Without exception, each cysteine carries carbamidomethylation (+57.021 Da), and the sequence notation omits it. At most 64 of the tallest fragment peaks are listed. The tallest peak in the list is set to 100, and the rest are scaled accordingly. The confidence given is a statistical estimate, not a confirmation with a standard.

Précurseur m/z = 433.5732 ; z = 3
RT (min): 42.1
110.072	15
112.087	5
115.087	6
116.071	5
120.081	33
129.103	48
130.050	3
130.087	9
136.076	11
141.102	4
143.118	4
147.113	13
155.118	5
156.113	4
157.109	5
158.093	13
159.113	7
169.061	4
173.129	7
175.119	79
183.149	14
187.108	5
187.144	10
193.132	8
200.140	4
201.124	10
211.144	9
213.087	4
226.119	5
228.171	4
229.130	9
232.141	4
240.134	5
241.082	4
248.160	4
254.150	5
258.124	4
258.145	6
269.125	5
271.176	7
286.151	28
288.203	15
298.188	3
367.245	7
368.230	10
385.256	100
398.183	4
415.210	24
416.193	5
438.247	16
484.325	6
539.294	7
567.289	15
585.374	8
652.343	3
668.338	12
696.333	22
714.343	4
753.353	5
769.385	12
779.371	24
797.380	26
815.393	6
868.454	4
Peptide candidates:
1. EGIREETVPLR: 99%
Modifications: none | Calculated mass: 1297.6990 Da | Matched intensity: 55% | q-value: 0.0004 | From protein: Proteasome subunit beta type-1 (Psmb1, O09061) | Organism: Mus musculus | Observed mass: 1297.698 Da | Residues the ladder does not order: E1-E6
Assignments: 175.119: y1, 288.203: y2, 385.256: y3, 193.132: y3^2, 484.325: y4, 585.374: y5, 714.343: b6, 815.393: b7, 157.109: y1-H2O, 158.093: y1-NH3, 271.176: y2-NH3, 367.245: y3-H2O, 368.230: y3-NH3, 169.061: b2-H2O, 438.247: b4-H2O, 567.289: b5-H2O, 696.333: b6-H2O, 797.380: b7-H2O, 173.129: int TV-CO, 183.149: int PL-CO, 201.124: int TV, 211.144: int PL, 286.151: int RE, 112.087: immonium R-NH3

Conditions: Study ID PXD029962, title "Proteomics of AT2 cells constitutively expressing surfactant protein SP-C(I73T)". Species: Mus musculus. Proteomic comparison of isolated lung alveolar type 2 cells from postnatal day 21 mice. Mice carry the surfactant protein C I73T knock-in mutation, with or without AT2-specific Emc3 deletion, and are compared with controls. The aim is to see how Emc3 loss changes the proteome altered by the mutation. The digesting enzyme was trypsin. For these measurements the instrument was Q Exactive HF and fragmentation was done by HCD.